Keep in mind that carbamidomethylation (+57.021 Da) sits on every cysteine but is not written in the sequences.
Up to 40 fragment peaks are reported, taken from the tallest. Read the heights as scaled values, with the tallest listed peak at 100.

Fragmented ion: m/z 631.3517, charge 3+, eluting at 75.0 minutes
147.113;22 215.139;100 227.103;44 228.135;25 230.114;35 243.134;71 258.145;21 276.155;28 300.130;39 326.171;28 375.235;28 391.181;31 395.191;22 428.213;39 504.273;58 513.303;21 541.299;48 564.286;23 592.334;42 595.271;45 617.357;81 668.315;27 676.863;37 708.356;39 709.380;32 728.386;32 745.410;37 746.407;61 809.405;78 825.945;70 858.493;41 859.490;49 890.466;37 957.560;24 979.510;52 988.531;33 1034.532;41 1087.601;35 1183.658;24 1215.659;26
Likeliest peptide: LAENIPAPEVIQLLDEK
How sure: 98%
Elemental formula: C85H142N20O28
Calculated monoisotopic mass: 1891.0302 Da
Precursor error: +1.6 ppm
Taxon: Psylliodes chrysocephalus
Observed mass: 1891.033 Da
Explained peaks: 617.36 = y5+, 504.27 = y4+, 541.30 = b5+, 592.33 = y10++, 858.49 = y7+, 428.21 = b4+, 745.41 = y6+, 728.39 = y6-NH3+, 709.38 = b7+, 391.18 = y3+, 276.16 = y2+, 326.17 = internal-PEV, 957.56 = y8+, 1183.66 = y10+, 395.19 = internal-PAPE, 147.11 = y1+, 258.15 = y2-H2O+, 513.30 = a5+
Further peaks fit a co-eluting peptide: NGQWSIVQGLTIDDFAK (3+), giving 300.13 = b3+, 595.27 = y5+, 708.36 = y6+, 809.41 = y7+, 979.51 = y9+

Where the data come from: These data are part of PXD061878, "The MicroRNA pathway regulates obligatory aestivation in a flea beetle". organism=Psylliodes chrysocephalus. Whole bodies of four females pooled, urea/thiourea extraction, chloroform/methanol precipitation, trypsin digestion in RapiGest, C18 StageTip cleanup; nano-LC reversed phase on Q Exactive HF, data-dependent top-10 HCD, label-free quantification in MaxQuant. Cleavage enzyme: trypsin. Fragmentation type: HCD.